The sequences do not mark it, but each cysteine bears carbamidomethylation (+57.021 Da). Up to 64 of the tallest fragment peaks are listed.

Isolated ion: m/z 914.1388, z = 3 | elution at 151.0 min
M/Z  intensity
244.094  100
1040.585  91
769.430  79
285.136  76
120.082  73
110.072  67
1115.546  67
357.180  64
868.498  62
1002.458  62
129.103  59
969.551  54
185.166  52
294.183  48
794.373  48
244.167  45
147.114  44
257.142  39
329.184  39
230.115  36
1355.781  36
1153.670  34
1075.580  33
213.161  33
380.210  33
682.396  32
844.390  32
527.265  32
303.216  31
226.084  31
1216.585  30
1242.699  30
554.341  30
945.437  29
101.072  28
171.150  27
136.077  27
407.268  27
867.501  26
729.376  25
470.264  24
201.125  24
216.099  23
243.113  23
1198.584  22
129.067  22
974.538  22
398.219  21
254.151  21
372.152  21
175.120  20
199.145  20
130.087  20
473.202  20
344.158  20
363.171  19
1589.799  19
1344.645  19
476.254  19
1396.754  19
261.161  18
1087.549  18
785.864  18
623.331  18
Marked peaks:
m/z 147.114: y1 +K
m/z 294.183: y2 +F
m/z 407.268: y3 +L
m/z 554.341: y4 +F
m/z 682.396: y6 +GA
m/z 769.430: y7 +S
m/z 868.498: y8 +V
m/z 969.551: y9 +T
m/z 1040.585: y10 +A
m/z 1153.670: y11 +I
m/z 1396.754: y13 +NE
m/z 285.136: b2 +HF
m/z 398.219: b3 +L
m/z 527.265: b4 +E
m/z 844.390: b7 +TTD
m/z 945.437: b8 +T
m/z 1002.458: b9 +G
m/z 1115.546: b10 +L
m/z 1216.585: b11 +T
m/z 1344.645: b12 +Q
m/z 794.373: b14++ +NE
m/z 129.103: y1-H2O
m/z 130.087: y1-NH3
m/z 380.210: b3-H2O
m/z 1198.584: b11-H2O
m/z 785.864: b14-NH3++
m/z 257.142: a2
m/z 1087.549: a10
m/z 129.067: int(GA)
m/z 201.125: int(TV)
m/z 216.099: int(SGA)
m/z 226.084: int(NE-H2O)
m/z 230.115: int(TQ)
m/z 243.113: int(QN)
m/z 244.094: int(NE)
m/z 261.161: int(FL)
m/z 344.158: int(TQN)
m/z 357.180: int(NEI)
m/z 363.171: int(SGAF)
m/z 372.152: int(QNE)
m/z 473.202: int(TQNE)
m/z 101.072: immonium Q
m/z 110.072: immonium H
m/z 120.082: immonium F
Candidate: HFLETTDTGLTQNEIATVSGAFLFK, high, 99%
PTMs: none
Calculated mass: 2739.3756 Da
Matched intensity: 75%
Bond coverage: 19 of 24
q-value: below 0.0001
Protein match: Uncharacterized protein (CAALFM_C400230WA, A0A1D8PKZ4)
Protein positions: 173-197
Order not fixed by the main ion series: H1-F2, T5-D7, N13-E14, G20-A21

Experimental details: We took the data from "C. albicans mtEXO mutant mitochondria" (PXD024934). Sample from Candida albicans. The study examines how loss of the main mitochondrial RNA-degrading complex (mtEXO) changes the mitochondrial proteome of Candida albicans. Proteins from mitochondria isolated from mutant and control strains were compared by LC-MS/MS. Experimental condition: material: isolated mitochondria; extract: FASP trypsin digest. Protease for the digest: trypsin. MS/MS on LTQ Orbitrap Elite, fragmentation by HCD.